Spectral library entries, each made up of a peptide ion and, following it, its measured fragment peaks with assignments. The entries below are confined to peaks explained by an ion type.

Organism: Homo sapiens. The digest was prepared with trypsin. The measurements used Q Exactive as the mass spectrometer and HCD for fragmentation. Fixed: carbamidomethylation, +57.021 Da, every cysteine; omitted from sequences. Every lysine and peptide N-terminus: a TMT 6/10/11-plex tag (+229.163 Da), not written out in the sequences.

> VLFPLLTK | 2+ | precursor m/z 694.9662
picco 120.081 int. 100 <imm F>
picco 230.170 int. 57 <tag ion>
picco 301.243 int. 9 <a1>
picco 329.238 int. 17 <b1>
picco 376.275 int. 23 <y1>
picco 414.329 int. 2 <a2>
picco 442.322 int. 18 <b2>
picco 459.312 int. 3 <y2-H2O>
picco 477.323 int. 8 <y2>
picco 561.397 int. 3 <a3>
picco 589.390 int. 13 <b3>
picco 590.409 int. 8 <y3>
picco 703.492 int. 2 <y4>
picco 800.542 int. 17 <y5>
picco 912.614 int. 1 <b6>
picco 947.612 int. 4 <y6>
picco 1060.699 int. 4 <y7>
Posterior probability: 99%